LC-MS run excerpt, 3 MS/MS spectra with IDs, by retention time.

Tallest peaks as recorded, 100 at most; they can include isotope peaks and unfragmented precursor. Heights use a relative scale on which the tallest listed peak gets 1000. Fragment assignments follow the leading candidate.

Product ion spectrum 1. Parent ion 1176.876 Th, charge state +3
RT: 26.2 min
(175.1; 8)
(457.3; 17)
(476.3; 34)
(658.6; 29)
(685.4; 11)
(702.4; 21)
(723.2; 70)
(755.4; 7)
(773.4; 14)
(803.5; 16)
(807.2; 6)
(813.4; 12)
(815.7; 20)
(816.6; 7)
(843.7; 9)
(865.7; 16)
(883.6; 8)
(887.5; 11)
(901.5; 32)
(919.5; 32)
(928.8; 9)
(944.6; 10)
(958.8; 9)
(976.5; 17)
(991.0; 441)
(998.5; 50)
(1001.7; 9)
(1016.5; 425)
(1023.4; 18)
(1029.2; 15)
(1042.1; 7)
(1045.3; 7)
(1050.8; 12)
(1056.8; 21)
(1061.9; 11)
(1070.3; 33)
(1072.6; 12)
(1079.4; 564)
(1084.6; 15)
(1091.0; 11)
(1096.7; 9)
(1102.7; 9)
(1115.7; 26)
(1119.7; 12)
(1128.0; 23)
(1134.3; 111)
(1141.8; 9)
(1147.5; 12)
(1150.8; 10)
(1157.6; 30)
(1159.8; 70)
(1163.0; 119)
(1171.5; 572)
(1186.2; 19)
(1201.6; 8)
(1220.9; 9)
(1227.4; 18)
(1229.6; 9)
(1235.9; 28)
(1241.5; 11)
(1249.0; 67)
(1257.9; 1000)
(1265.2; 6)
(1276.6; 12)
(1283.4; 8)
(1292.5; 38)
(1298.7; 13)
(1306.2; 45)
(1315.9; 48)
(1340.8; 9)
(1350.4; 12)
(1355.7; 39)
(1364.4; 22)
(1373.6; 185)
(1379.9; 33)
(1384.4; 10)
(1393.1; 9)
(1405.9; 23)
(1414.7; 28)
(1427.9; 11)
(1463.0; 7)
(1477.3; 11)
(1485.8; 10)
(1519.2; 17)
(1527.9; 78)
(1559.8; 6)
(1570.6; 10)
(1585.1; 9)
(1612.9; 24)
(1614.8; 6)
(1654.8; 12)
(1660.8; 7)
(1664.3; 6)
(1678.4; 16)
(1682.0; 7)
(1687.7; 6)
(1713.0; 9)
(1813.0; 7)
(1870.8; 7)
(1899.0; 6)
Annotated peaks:
  476.3 y4+
  702.4 y6+ +PE
  1159.8 y11+
  1315.9 y12+ +R
  723.2 y13++ +E
  1079.4 y21++
  1257.9 y25++
  1134.3 y36+++
  901.5 b11+
  1612.9 y15-H2O+
  1070.3 y21-H2O++
  1249.0 y25-H2O++
  998.5 b12-NH3+
  1355.7 b16-NH3+
Call: EGGSGGDGRGANGQGDGQGGQVGEERGTVVTPEITSR, probable, 90%
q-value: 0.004

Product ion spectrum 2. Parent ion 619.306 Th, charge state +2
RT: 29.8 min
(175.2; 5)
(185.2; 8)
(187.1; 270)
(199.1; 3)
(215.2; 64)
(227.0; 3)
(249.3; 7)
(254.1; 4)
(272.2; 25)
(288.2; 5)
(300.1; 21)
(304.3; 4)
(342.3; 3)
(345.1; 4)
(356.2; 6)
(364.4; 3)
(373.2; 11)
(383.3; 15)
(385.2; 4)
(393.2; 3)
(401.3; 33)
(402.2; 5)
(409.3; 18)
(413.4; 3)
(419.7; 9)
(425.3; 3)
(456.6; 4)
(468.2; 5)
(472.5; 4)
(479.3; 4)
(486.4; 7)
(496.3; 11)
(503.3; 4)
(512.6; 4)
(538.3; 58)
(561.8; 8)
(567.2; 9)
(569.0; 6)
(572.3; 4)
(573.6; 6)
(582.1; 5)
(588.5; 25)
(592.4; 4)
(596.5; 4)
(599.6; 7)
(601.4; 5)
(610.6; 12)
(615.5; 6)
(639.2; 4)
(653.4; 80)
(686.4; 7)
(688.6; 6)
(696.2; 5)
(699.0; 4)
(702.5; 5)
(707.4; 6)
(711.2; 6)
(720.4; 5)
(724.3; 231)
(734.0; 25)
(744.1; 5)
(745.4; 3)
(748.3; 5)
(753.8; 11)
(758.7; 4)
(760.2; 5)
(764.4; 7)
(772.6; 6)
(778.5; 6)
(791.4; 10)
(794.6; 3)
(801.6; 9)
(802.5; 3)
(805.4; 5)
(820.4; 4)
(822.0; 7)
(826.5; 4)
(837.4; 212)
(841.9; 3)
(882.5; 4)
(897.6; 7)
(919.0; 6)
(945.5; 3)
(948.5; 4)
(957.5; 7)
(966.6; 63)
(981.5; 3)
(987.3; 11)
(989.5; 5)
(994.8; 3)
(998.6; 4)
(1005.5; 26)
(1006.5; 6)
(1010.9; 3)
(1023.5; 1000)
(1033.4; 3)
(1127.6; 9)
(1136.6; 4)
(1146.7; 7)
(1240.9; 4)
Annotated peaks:
  538.3 y4+
  653.4 y5+ +D
  724.3 y6+ +A
  837.4 y7+ +I
  966.6 y8+ +E
  1023.5 y9+ +G
  215.2 b2+ +TI
  272.2 b3+ +G
  401.3 b4+ +E
  1005.5 y9-H2O+
  187.1 a2+
  402.2 b4+ M+1
Call: TIGEIADEYAR, secure, 99%
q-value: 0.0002

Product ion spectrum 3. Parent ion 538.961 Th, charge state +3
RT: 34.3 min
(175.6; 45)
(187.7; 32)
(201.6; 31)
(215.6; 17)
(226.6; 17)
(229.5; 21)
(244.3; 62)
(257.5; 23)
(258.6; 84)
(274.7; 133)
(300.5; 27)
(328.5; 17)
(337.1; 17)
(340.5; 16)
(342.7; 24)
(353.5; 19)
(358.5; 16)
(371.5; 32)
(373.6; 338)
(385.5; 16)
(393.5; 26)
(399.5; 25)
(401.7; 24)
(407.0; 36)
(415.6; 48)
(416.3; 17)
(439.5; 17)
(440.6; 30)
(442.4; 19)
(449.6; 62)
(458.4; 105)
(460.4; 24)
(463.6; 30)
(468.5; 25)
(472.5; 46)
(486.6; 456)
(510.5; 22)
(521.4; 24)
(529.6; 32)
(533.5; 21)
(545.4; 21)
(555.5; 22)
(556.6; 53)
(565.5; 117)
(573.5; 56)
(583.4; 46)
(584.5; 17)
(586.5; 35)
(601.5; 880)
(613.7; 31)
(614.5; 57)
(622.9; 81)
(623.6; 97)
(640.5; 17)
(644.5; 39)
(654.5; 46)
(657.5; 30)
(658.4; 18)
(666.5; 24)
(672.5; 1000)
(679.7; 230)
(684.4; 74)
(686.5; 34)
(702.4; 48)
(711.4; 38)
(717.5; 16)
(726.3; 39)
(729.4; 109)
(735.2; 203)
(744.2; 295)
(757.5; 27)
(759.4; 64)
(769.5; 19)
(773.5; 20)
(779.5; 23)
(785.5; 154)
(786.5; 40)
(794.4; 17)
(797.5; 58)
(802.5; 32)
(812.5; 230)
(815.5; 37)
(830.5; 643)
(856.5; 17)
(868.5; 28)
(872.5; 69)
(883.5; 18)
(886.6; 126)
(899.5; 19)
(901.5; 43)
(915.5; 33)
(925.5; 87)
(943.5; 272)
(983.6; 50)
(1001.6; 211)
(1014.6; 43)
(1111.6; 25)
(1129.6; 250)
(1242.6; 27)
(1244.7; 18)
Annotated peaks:
  373.6 y3+ +VVR
  486.6 y4+ +L
  601.5 y5+ +D
  672.5 y6+ +A
  785.5 y7+ +L
  393.5 y7++
  886.6 y8+ +T
  1001.6 y9+ +D
  1244.7 y11+ +DK
  622.9 y11++
  679.7 y12++ +L
  744.2 y13++ +E
  779.5 y14++ +A
  614.5 b6+
  729.4 b7+ +D
  830.5 b8+ +T
  943.5 b9+ +L
  472.5 b9++
  1014.6 b10+ +A
  1242.6 b12+ +DL
  583.4 y5-H2O+
  654.5 y6-H2O+
  735.2 y13-H2O++
  812.5 b8-H2O+
  925.5 b9-H2O+
  458.4 a5+
  565.5 b11++ or y10++
  1129.6 b11+ or y10+
  584.5 y5-H2O+ M+1
  786.5 y7+ M+1
Call: GAELDKDTLADLVVR, secure, 99%
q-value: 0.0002

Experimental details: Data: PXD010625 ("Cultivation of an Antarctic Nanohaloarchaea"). Cell pellet bead-beaten in RIPA buffer; proteins separated on 3-8% Tris-acetate gel, silver-stained, sliced by size range, reduced, alkylated, trypsin-digested in gel; nanoLC-MS/MS on Orbitrap Fusion Lumos. Experimental condition: run type: fraction series; organism: Candidatus Nanohaloarchaeum antarcticus with Halorubrum lacusprofundi (enrichment co-culture); material: cells (whole cell protein extract); extract: SDS-PAGE gel slice, in-gel trypsin digest; fraction: gel slice 52-95 kDa. The peptides come from proteins digested with trypsin. For these measurements the instrument was Orbitrap Fusion Lumos. Expect fragment mass errors of up to 0.5 m/z.